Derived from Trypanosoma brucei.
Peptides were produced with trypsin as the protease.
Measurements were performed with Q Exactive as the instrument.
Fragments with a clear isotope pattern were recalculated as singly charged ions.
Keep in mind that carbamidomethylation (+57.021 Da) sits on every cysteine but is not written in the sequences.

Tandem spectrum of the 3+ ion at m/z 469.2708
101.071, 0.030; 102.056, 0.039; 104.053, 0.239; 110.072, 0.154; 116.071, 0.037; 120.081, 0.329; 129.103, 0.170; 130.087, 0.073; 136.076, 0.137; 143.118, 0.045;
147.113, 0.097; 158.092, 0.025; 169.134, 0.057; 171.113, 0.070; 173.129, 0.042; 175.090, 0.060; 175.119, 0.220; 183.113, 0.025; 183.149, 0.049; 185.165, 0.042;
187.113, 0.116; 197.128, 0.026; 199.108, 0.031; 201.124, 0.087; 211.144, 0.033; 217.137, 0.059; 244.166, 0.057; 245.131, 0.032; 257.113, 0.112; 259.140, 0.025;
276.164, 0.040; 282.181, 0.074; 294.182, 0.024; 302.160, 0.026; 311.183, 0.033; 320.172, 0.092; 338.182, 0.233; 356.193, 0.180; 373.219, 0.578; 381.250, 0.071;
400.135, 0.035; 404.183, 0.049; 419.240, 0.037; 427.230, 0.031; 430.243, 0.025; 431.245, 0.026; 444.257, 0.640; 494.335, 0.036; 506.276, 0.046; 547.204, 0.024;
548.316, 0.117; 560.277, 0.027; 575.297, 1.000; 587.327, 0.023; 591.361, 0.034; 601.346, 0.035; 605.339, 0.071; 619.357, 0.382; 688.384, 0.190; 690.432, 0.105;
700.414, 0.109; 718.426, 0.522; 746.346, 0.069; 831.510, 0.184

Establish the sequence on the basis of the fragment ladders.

The precursor ion at m/z 469.2708 carries charge 3+, so its neutral mass is 1404.791 Da.

From the C-terminus, the y series, with water plus one proton (19.018) as its origin:
y1 175.119: +156.101 = R
y2 276.164: +101.045 = T
y3 373.219: +97.055 = P
y4 444.257: +71.038 = A
y5 575.297: +131.040 = M
y6 688.384: +113.087 = L/I
Interval from the last y ion to the full peptide (MH+): 717.41 = an unassigned stretch

b series from the N-terminal end, starting value H+ (1.007):
b2 201.124: +200.117 = possibly L/I + S, or T + V (order not shown)
b3 338.182: +137.058 = H
b5 548.316: +210.134 = possibly L/I + P (order not shown)
b6 619.357: +71.041 = A
b7 718.426: +99.069 = V
b8 831.510: +113.084 = L/I

So far the sequence reads <gap 200.117>H<gap 210.134>AVLMAPTR, with masses in place of the unread parts. Any L could be I.

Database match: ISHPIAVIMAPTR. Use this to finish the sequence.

200.117: IS, 200.116 by calculation
210.134: PI, 210.137 by calculation
Total: 1404.791 Da calculated, 1404.791 Da from the precursor.

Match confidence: very strong
Peak annotations: 104.053 (M immonium); 110.072 (H immonium); 143.118 (int AV-CO); 158.092 (y1-NH3); 171.113 (int AV); 173.129 (a2); 175.119 (y1); 183.113 (b2-H2O); 183.149 (int PI-CO); 187.113 (y3++); 199.108 (int PT); 201.124 (b2); 211.144 (int PI); 217.137 (int IM-CO); 245.131 (int IM); 259.140 (y2-NH3); 276.164 (y2); 282.181 (int PIA); 320.172 (b3-H2O); 338.182 (b3); 356.193 (y3-NH3); 373.219 (y3); 381.250 (int PIAV); 419.240 (int HPIA); 427.230 (y4-NH3); 444.257 (y4); 494.335 (int PIAVI); 548.316 (b5); 575.297 (y5); 591.361 (a6); 601.346 (b6-H2O); 619.357 (b6); 688.384 (y6); 690.432 (a7); 700.414 (b7-H2O); 718.426 (b7); 831.510 (b8)